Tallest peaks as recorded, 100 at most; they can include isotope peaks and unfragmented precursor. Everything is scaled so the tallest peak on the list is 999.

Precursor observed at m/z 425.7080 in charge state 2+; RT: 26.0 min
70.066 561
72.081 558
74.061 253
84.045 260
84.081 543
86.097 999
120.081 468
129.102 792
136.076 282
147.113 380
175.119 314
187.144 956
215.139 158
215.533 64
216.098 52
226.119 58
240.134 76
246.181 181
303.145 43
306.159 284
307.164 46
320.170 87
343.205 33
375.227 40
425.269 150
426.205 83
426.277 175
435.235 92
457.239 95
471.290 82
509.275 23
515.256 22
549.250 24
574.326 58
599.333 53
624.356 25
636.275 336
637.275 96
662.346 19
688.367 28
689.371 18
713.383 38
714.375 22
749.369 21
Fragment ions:
a1 74.061
immonium Q-NH3 84.045
immonium L/I 86.097
y1 175.119
a2 187.144
b2 215.139
y2 306.159
y2 isotope 307.164
y4 549.250
y5 636.275
y5 isotope 637.275
y6 749.369
Best match: TLSQDMR, probability 95%
Mods: none | Chemical formula: C33H59N11O13S | Mass error: -0.0 ppm | Explained intensity: 42% | Organism: Mus musculus | Measured neutral mass: 849.401 Da | Order not fixed by the main ion series: Q4-D5

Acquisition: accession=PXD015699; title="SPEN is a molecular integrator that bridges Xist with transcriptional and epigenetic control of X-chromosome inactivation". The sample was prepared from Mus musculus. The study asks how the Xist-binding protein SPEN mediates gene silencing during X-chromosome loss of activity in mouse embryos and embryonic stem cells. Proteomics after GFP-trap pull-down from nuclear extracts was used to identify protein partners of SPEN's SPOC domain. The sample: material: nuclear extract; extract: GFP-trap immunoprecipitate. Protein cleavage by trypsin. Which instrument and fragmentation? Q Exactive HF-X and HCD.